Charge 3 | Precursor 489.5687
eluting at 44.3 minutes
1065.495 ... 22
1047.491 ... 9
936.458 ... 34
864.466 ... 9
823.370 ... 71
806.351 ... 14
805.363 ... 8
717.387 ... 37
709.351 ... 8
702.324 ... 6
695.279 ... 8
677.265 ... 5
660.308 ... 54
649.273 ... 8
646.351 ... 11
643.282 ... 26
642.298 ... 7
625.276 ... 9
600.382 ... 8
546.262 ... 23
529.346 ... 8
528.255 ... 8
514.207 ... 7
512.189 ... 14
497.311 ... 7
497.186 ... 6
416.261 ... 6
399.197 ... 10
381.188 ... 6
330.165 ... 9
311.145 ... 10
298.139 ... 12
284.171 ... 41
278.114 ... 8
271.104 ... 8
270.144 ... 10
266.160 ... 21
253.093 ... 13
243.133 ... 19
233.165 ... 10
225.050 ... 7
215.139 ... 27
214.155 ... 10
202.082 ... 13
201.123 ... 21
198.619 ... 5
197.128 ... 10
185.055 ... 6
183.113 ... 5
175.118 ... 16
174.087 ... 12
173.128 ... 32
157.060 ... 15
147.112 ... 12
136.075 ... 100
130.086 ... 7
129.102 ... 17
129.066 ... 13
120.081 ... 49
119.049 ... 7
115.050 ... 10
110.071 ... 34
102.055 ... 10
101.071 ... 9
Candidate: NSSLEIYNFDHK (99%)
Modified residues: none
Chemical formula: C65H95N17O22
Bond coverage: 9 of 11
Order not shown by the fragments: N1-S2, S3-L4
Ions assigned: E immonium (102.055); H immonium (110.071); F immonium (120.081); y(1)-H2O (129.102); y(1)-NH3 (130.086); Y immonium (136.075); y(1) (147.112); int(SL-CO) (173.128); a(2) (174.087); int(SL-H2O) (183.113); b(2)-NH3 (185.055); int(SL) (201.123); b(2) (202.082); int(LE-CO) (215.139); int(LE) (243.133); int(DH) (253.093); y(2)-H2O (266.160); b(3)-H2O (271.104); int(YN) (278.114); y(2) (284.171); int(SLE) (330.165); y(3)-H2O (381.188); y(3) (399.197); int(NFDH) (514.207); y(4)-H2O (528.255); y(4) (546.262); y(5)-H2O (642.298); y(5)-NH3 (643.282); y(5) (660.308); y(6)-H2O (805.363); y(6)-NH3 (806.351); y(6) (823.370); y(7) (936.458); y(8)-H2O (1047.491); y(8) (1065.495)

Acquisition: The sample under study is from Schistosoma mansoni. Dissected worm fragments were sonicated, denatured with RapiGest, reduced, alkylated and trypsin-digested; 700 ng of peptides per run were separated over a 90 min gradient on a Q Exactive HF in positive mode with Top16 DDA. Recorded for this sample: material: esophageal fragment of adult worm; time: adult, 45 days after mouse infection. For digestion, trypsin was used. Instrument for these spectra: Q Exactive HF.